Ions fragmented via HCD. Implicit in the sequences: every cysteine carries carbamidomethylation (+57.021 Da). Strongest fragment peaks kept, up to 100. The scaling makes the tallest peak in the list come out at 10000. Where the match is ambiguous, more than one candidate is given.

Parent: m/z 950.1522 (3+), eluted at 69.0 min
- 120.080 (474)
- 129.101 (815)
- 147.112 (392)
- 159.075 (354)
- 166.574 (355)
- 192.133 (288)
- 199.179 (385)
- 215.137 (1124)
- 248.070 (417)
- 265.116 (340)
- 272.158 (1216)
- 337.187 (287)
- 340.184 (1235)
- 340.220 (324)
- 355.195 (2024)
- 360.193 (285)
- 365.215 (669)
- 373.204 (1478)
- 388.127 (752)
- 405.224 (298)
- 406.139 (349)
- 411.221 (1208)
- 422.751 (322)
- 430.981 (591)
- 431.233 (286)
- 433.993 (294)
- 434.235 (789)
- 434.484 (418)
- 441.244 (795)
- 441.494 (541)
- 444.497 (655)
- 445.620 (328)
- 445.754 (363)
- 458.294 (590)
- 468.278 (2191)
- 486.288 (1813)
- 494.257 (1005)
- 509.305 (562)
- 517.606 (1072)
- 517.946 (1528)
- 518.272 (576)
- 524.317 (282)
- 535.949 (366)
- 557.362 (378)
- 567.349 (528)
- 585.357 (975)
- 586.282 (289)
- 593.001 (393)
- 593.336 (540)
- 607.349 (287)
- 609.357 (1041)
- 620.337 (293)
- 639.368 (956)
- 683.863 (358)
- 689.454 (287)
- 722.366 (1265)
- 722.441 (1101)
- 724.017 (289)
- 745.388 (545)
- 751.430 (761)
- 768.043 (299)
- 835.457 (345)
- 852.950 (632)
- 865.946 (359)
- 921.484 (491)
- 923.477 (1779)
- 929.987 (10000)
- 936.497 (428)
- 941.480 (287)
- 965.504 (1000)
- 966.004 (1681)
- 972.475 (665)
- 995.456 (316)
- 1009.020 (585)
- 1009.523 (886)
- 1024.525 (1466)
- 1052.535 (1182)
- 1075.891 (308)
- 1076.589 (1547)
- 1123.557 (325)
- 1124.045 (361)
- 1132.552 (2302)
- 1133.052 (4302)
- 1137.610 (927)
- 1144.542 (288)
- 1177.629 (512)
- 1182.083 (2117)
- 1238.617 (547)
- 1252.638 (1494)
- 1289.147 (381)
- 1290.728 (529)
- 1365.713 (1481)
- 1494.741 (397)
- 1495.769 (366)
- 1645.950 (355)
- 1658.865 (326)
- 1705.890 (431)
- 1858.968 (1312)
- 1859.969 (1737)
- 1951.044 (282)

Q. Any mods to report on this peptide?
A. No, nothing to report.

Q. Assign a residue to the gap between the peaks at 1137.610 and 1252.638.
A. The two peaks differ by 115.028; this matches aspartate (D), residue mass 115.027.

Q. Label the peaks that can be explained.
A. 147.112 y1 +K | 509.305 y4 +SFK | 751.430 y6 +LE | 923.477 y8 +GD | 1024.525 y9 +T | 1137.610 y10 +L | 1252.638 y11 +D | 1365.713 y12 +L | 852.950 y15(2+) +PLE | 1858.968 y17 +PG | 929.987 y17(2+) | 965.504 y18(2+) +A | 1009.020 y19(2+) +S | 1052.535 y20(2+) +S | 1132.552 y21(2+) +C | 1182.083 y22(2+) +V | 1238.617 y23(2+) +L | 1289.147 y24(2+) +T | 159.075 b2 +TG | 272.158 b3 +L | 373.204 b4 +T | 486.288 b5 +L | 585.357 b6 +V | 745.388 b7 +C | 129.101 y1-H2O | 620.337 y5-H2O | 921.484 y17-NH3(2+) | 1123.557 y21-H2O(2+) | 1124.045 y21-NH3(2+) | 355.195 b4-H2O | 468.278 b5-H2O | 567.349 b6-H2O | 972.475 b10-H2O | 458.294 a5 | 557.362 a6 | 215.137 int LT | 248.070 int CS | 340.184 int PLE | 365.215 int PGPL | 406.139 int CSSA | 494.257 int PGPLE | 120.080 imm(F) | 966.004 y18(2+) M+1 | 1009.523 y19(2+) M+1 | 1133.052 y21(2+) M+1 | 1859.969 y17 M+1

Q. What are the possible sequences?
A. TGLTLVCSSAPGPLELDLTGDLESFKK (0.99)

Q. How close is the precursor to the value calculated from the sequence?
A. Expected m/z 950.1598; deviation -8.0 ppm.